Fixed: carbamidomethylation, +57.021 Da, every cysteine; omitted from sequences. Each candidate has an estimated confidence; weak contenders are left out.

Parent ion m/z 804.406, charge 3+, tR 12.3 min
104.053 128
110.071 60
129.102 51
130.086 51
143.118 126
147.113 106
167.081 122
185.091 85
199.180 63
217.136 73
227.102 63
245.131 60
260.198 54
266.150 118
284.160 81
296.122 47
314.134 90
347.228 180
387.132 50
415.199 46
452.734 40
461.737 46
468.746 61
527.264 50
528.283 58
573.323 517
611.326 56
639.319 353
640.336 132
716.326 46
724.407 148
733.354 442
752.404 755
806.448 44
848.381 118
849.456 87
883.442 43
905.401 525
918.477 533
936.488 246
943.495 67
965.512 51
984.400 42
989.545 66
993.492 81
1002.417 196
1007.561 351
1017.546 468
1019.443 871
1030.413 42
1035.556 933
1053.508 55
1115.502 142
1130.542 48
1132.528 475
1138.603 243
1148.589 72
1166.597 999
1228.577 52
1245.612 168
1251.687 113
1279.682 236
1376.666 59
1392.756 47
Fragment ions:
147.11	y1
260.20	y2
347.23	y3
573.32	y5
733.35	y6
848.38	y7
905.40	y8
1019.44	y9
1132.53	y10
1245.61	y11
639.32	b7
752.40	b8
849.46	b9
936.49	b10
468.75	b10^2
1035.56	b11
1166.60	b12
1279.68	b13
1392.76	b14
129.10	y1-H2O
130.09	y1-NH3
716.33	y6-NH3
1002.42	y9-NH3
1115.50	y10-NH3
1228.58	y11-NH3
918.48	b10-H2O
1017.55	b11-H2O
1148.59	b12-H2O
611.33	a7
724.41	a8
1007.56	a11
1138.60	a12
1251.69	a13
167.08	internal PS-H2O
185.09	internal PS
217.14	internal ML-CO
227.10	internal PE
245.13	internal ML
266.15	internal PSV-H2O
284.16	internal PSV
296.12	internal PES-H2O
314.13	internal PES
387.13	internal CPE
415.20	internal PSVM
528.28	internal PSVML
104.05	immonium M
First choice: GRPGAAELPSVMLLNGDCPESLK (prob. 99%)
Modifications: only the fixed ones
Matched intensity: 91%
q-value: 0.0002
Observed mass: 2410.196 Da

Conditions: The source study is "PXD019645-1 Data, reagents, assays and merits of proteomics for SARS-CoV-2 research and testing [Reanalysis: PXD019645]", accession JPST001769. Digest: trypsin. Measured on Orbitrap Fusion Lumos.